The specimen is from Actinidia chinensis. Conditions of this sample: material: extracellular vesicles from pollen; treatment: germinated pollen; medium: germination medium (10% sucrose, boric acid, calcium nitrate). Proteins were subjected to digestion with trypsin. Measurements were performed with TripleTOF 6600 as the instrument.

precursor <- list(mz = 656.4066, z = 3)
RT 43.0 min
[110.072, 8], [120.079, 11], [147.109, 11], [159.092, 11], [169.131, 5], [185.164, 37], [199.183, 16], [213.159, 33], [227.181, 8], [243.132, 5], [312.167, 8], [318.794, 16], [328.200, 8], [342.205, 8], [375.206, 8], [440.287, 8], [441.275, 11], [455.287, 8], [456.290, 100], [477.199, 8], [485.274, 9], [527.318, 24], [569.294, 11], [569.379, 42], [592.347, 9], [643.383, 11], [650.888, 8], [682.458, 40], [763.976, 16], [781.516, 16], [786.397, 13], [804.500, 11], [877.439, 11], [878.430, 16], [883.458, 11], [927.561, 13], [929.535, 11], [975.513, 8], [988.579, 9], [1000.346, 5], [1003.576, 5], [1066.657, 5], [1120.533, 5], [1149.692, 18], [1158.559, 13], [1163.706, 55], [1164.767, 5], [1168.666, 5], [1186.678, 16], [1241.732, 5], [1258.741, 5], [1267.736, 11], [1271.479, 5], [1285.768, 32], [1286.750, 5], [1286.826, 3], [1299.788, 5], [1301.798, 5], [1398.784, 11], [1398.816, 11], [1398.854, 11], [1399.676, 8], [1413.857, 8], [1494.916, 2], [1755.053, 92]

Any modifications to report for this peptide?
No, none.

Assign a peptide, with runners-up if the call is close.
LVDLLLHPSPTVLIPALR
Confidence in the match: secure, 99%

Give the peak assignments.
y4 = 456.290 | y5 = 569.379 | y6 = 682.458 | y7 = 781.516 | y10 = 1066.657 | y11 = 1163.706 | y12(2+) = 650.888 | y13 = 1413.857 | y14(2+) = 763.976 | y16 = 1755.053 | y17(2+) = 927.561 | b2 = 213.159 | b4 = 441.275 | b7 = 804.500 | b9 = 988.579 | b11 = 1186.678 | b12 = 1285.768 | b12(2+) = 643.383 | b13 = 1398.854 | b11-H2O = 1168.666 | b12-H2O = 1267.736 | a2 = 185.164 | internal-DLLL = 455.287 | imm. H = 110.072